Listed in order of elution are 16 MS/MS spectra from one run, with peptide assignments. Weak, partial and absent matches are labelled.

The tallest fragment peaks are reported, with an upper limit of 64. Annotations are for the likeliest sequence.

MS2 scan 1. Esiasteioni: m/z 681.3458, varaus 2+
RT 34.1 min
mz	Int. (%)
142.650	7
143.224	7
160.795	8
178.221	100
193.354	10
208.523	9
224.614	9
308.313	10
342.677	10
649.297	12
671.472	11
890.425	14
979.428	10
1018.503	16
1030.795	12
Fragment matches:
- 649.30: y_5
- 890.43: y_7 +IQ
- 1018.50: y_8 +Q
Candidates, best first:
* TK[GG]QIQNMEQK 90%
Formula: C55H96N18O20S
Theoretical neutral mass: 1360.6769 Da
Share of listed intensity explained: 17%
Bonds covered: 3 of 9

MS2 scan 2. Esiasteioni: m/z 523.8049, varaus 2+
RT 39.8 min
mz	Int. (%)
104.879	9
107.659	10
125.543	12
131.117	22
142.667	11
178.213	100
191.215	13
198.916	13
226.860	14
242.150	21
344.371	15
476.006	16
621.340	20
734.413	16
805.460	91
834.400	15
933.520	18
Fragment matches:
- 621.34: y_4
- 805.46: y_6 +AL
- 933.52: y_7 +Q
- 242.15: b_2 +LQ
Candidates, best first:
* LQALK[GG]TMK 70%
* LQALKTMK[GG] 30%
Localization is not certain.

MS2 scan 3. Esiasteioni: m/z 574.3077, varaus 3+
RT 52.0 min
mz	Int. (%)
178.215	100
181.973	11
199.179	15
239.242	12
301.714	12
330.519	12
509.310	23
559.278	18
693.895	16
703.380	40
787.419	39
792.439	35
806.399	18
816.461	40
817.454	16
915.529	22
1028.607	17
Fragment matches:
- 703.38: y_5
- 816.46: y_6 +I
- 915.53: y_7 +V
- 1028.61: y_8 +I
- 787.42: y_13++
- 806.40: b_7
Candidates, best first:
* FGMNDKIVIEK[GG]QGK 90%
Formula: C75H125N21O23S
Theoretical neutral mass: 1719.8978 Da
Share of listed intensity explained: 39%
Bonds covered: 5 of 13

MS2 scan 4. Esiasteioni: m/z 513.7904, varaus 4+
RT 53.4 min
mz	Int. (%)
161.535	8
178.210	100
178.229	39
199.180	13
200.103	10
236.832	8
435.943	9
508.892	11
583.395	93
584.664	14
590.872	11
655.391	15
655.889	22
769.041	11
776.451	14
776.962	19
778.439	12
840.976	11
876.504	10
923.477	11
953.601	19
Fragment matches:
- 583.40: y_5
- 953.60: y_8 +NQK
- 590.87: y_10++ +NI
- 655.39: y_11++ +E
- 776.45: y_12++ +K[GG]
- 655.89: y_11++ M+1
Candidates, best first:
* MGIAQK[GG]ENINQKPVVLR 90%
Formula: C88H154N28O26S
Theoretical neutral mass: 2051.1310 Da
Share of listed intensity explained: 37%
Bonds covered: 5 of 16

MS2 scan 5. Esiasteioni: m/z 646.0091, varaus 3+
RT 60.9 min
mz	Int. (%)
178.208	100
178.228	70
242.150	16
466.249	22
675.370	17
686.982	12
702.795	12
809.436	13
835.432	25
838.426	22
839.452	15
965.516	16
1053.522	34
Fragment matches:
- 675.37: y_7
- 838.43: y_8 +Y
- 1053.52: y_11 +GSA
- 242.15: b_3 +AGL
Candidates, best first:
* AGLLSQAK[GG]GSAYLEAGGTK 60%

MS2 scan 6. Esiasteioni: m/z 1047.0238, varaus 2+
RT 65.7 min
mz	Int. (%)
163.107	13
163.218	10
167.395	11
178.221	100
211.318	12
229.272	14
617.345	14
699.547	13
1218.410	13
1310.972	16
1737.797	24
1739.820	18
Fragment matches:
- 617.35: y_5
- 1737.80: y_15
Candidates, best first:
* K[GG]LFETQESGDLNEELVK 55%

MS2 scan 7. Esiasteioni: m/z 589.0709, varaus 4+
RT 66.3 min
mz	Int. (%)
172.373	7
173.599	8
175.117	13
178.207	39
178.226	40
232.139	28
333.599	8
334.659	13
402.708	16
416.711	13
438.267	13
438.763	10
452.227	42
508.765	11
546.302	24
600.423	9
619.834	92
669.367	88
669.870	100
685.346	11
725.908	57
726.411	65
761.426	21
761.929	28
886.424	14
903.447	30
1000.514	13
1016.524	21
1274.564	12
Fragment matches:
- 175.12: y_1 +R
- 438.27: y_7++
- 546.30: y_9++ +TD
- 619.83: y_10++ +F
- 669.37: y_11++ +V
- 725.91: y_12++ +I
- 761.43: y_13++ +A
- 685.35: b_6
- 416.71: b_7++ +F
- 903.45: b_8 +A
- 452.23: b_8++
- 1016.52: b_9 +I
- 508.77: b_9++
- 334.66: b_6-NH3++
- 886.42: b_8-NH3
- 669.87: y_11++ M+1
- 726.41: y_12++ M+1
- 761.93: y_13++ M+1
Candidates, best first:
* KGTHFNFAIVFTDVKRPGYR 90%
Formula: C110H165N31O27
Theoretical neutral mass: 2352.2491 Da
Share of listed intensity explained: 78%
Bonds covered: 8 of 19

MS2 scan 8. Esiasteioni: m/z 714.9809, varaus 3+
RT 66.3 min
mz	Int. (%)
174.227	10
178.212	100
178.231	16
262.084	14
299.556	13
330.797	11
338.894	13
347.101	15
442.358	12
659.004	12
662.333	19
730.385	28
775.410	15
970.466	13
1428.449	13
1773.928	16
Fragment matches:
- 662.33: y_5
- 775.41: y_6 +L
Candidates, best first:
* SPC[Carbamidomethyl]YIDK[GG]DC[Carbamidomethyl]DLDIVC[Carbamidomethyl]R 60%

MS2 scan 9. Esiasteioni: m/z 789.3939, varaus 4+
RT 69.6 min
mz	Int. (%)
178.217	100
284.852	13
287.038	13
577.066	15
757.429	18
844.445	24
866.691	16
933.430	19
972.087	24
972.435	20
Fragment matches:
- 757.43: y_8
- 844.45: y_9 +S
- 933.43: b_16++
Candidates, best first:
* EILK[GG]EC[Carbamidomethyl]VAPHMADIGSVTSSASGPAQSVAK 60%

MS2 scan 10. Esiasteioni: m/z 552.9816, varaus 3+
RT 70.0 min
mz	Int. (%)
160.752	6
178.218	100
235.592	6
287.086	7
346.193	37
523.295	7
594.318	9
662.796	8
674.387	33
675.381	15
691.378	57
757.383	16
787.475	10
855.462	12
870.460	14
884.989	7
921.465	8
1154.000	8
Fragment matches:
- 674.39: y_7
- 787.48: y_8 +I
- 757.38: b_6
- 870.46: b_7 +L
Candidates, best first:
* K[GG]QSLGELIGTLNAAK 60%

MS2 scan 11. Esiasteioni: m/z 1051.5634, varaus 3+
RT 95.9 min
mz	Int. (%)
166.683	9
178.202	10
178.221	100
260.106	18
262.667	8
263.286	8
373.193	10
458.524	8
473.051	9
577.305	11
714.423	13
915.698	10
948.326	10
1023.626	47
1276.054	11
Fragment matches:
- 714.42: y_6
- 1023.63: y_9 +PVI
- 260.11: b_2 +MQ
- 373.19: b_3 +I
Candidates, best first:
* MQILQAVQTNELAFDNAK[GG]PVISPLELR 60%

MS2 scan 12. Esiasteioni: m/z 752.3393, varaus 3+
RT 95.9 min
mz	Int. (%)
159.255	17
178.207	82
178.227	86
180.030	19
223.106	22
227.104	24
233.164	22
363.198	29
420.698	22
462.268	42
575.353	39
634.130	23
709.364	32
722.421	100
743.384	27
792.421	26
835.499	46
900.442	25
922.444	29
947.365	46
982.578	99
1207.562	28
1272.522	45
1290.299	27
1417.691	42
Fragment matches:
- 922.44: y_6
- 1207.56: y_9 +GDI
- 1417.69: y_11 +PL
- 709.36: y_11++
Candidates, best first:
* AC[Carbamidomethyl]DESFQPLGDIMK[GG]MWGR 60%

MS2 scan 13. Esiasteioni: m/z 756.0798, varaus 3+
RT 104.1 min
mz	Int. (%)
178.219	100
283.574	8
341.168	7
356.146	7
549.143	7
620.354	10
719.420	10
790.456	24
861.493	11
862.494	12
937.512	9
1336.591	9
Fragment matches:
- 620.35: y_5
- 719.42: y_6 +V
- 790.46: y_7 +A
- 861.49: y_8 +A
- 937.51: b_7
- 356.15: int(PEE)
- 862.49: y_8 M+1
Candidates, best first:
* GK[GG]FIYITPEELAAVANFIR 90%
Formula: C106H164N26O29
Theoretical neutral mass: 2265.2158 Da
Share of listed intensity explained: 39%
Bonds covered: 5 of 18

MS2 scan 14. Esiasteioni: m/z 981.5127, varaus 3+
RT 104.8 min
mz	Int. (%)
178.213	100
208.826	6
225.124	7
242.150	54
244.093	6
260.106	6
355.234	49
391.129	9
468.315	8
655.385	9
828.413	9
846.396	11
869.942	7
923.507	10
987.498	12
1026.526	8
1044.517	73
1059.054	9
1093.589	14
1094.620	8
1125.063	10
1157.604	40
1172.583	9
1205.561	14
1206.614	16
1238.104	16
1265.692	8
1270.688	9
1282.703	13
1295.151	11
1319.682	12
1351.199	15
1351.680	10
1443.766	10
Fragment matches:
- 655.39: y_5
- 987.50: y_9
- 1044.52: y_10 +G
- 1157.60: y_11 +I
- 1270.69: y_12 +I
- 1238.10: y_22++
- 1351.20: y_24++ +LI
- 242.15: b_2 +IQ
- 355.23: b_3 +L
- 468.32: b_4 +I
- 1282.70: b_11
- 1172.58: y_21-NH3++
- 225.12: b_2-NH3
- 923.51: b_8-NH3
- 1265.69: b_11-NH3
- 828.41: b_14-NH3++
- 244.09: int(NE)
- 391.13: int(NEM[Oxidation])
Candidates, best first:
* IQLINNMLDKVNEM[Oxidation]IIGGGM[Oxidation]AFTFLK 65%
* IQLINNM[Oxidation]LDKVNEMIIGGGM[Oxidation]AFTFLK 20%
Localization is not certain.

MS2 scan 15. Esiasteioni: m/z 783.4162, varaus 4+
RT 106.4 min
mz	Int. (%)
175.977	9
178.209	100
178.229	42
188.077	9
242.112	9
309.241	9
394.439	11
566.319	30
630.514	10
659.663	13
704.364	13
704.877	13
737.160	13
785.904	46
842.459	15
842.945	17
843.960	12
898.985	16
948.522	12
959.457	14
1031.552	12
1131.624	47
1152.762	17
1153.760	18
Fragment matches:
- 1131.62: y_10
- 566.32: y_10++
- 704.36: y_12++ +FE
- 785.90: y_13++ +Y
- 898.99: y_15++ +IL
- 948.52: y_16++ +V
- 959.46: b_10
- 242.11: b_3-H2O
Candidates, best first:
* STALANQAAMLYVILYFEPSILHTHQAK 90%
Formula: C144H224N36O40S
Theoretical neutral mass: 3129.6321 Da
Share of listed intensity explained: 37%
Bonds covered: 6 of 27

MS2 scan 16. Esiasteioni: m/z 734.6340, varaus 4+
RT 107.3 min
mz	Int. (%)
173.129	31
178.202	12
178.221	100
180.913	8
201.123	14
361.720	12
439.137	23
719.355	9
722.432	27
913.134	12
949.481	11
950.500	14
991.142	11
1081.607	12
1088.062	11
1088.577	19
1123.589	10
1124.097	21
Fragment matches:
- 722.43: y_6
- 361.72: y_6++
- 1088.06: y_19++
- 1123.59: y_20++ +A
- 201.12: b_2 +SI
- 173.13: a_2
- 1124.10: y_20++ M+1
Candidates, best first:
* SIMSSAIAYLC[Carbamidomethyl]GHLHTLGGLMPVLHTR 60%

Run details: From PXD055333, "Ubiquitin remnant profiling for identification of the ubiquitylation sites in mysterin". The sample is from Homo sapiens. Proteins were digested with trypsin. Instrument used: Orbitrap Fusion Lumos. Fragmentation used: HCD.